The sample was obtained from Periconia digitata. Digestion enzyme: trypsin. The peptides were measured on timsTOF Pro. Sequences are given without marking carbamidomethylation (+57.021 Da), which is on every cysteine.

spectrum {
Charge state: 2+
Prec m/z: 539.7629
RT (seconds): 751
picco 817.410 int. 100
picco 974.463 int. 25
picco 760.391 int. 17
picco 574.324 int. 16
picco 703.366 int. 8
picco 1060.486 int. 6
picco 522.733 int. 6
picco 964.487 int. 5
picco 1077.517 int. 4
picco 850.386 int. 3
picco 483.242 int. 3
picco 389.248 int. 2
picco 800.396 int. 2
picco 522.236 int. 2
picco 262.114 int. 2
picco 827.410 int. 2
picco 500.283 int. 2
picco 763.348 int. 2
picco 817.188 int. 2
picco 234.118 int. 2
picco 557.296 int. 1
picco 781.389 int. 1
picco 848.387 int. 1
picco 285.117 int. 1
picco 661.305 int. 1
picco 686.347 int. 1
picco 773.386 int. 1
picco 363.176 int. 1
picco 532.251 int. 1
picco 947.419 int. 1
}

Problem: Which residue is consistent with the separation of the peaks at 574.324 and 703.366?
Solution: The distance between the peaks is 129.042, which fits the residue mass of glutamate (E), 129.043.

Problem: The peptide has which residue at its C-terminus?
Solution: Arginine, written R.

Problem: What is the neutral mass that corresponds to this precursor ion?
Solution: M = (m/z − 1.00728) × 2 = 1077.511 Da.

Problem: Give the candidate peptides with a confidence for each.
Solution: NFGGEGQTLR
Estimated probability: 0.99
Alternative assignments: none close

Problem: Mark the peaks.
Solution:
ion	m/z
y(3)	389.25
y(5)	574.32
y(6)	703.37
y(7)	760.39
y(8)	817.41
y(9)	964.49
b(2)	262.11
y(4)-NH3	500.28
y(5)-NH3	557.30
y(6)-NH3	686.35
y(8)-NH3	800.40
a(2)	234.12

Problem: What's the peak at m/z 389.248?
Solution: The identity of the m/z 389.248 peak is y(3): the last 3 residues (TLR), charge 1+.

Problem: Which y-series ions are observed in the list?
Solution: y3, y5, y6, y7, y8 and y9.

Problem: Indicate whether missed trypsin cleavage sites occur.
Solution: No.